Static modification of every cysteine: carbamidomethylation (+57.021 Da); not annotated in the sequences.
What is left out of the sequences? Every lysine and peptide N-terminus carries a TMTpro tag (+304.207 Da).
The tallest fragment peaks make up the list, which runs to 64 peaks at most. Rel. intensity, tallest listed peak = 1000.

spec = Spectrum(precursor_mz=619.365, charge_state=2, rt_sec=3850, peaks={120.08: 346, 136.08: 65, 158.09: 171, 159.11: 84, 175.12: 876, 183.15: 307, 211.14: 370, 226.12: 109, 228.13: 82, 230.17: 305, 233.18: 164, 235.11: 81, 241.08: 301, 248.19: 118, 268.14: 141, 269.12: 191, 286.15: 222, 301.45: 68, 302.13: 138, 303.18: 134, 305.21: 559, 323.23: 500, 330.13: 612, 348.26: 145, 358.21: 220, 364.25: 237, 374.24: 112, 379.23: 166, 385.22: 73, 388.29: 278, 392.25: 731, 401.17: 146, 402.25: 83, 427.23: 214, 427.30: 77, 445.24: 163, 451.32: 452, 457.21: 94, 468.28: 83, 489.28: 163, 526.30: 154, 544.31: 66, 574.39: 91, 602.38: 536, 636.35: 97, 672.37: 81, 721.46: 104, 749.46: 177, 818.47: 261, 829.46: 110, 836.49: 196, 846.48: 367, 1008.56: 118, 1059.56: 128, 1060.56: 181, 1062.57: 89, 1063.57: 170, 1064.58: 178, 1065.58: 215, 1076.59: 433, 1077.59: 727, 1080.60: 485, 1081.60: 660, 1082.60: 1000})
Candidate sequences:
1) SPLFSVQR | very high, 99%
PTMs: only the fixed ones
Share of listed intensity explained: 38%
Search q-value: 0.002
Measured neutral mass: 1236.715 Da
Annotation: 120.08 = F immonium | 158.09 = y1-NH3 | 175.12 = y1 | 286.15 = y2-NH3 | 303.18 = y2 | 305.21 = cleaved tag | 358.21 = int PLF | 364.25 = a1 | 385.22 = y3-NH3 | 392.25 = b1 | 402.25 = y3 | 445.24 = int PLFS | 489.28 = y4 | 544.31 = int PLFSV | 574.39 = a3 | 602.38 = b3 | 636.35 = y5 | 672.37 = int PLFSVQ | 721.46 = a4 | 749.46 = b4 | 818.47 = b5-H2O | 829.46 = y7-NH3 | 836.49 = b5 | 846.48 = y7

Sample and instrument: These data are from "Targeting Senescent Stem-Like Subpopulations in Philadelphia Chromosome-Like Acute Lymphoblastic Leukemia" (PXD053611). Taxonomy: Mus musculus. Experimental condition: run type: fraction series; material: leukemia cells from xenograft; health: CRLF2-rearranged Ph-like B-cell acute lymphoblastic leukemia; treatment: ruxolitinib in vivo; extract: TiO2 phosphopeptide enrichment; mixed channels: ruxolitinib 0, 3, 7, 28, 56 days in two xenograft models; fraction: 18. Digest: trypsin. Fragmentation: HCD; instrument: Q Exactive HF.